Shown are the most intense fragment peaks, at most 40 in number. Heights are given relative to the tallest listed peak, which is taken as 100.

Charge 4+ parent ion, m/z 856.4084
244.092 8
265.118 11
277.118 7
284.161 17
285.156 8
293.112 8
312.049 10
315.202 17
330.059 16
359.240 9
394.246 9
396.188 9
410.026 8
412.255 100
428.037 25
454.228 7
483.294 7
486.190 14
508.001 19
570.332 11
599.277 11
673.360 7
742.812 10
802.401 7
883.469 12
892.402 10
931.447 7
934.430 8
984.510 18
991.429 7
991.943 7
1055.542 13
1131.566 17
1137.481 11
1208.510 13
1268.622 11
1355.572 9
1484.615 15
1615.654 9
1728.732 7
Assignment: YEEEVDRESAFEMLQQGVQVATGQQSAPPAK (90%)
Formula: C146H228N40O53S
Calculated mass: 3421.6096 Da
Precursor error: -1.5 ppm
Cleavages seen: 14 of 30
Neutral mass: 3421.604 Da
Residues whose order the peaks leave open: Y1-E2, E3-S9, Q15-V20, G23-Q25, P29-K31
Peaks accounted for: y(4) at 412.26 | y(10) at 984.51 | y(3) at 315.20 | b(12) at 1484.62 | b(10) at 1208.51 | y(11) at 1055.54 | y(9) at 883.47 | b(9) at 1137.48 | a(2) at 265.12 | y(6) at 570.33 | b(12)(2+) at 742.81 | b(13) at 1615.65 | y(4)-H2O at 394.25 | b(11) at 1355.57 | internal-QGV at 285.16 | b(2) at 293.11 | y(5) at 483.29 | internal-FE at 277.12 | b(14) at 1728.73

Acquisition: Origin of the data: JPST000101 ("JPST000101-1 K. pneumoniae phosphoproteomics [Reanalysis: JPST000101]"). Species sampled: Klebsiella pneumoniae. The sample: extract: phosphopeptide enrichment. The enzyme used for digestion was trypsin. The data come from TripleTOF 5600.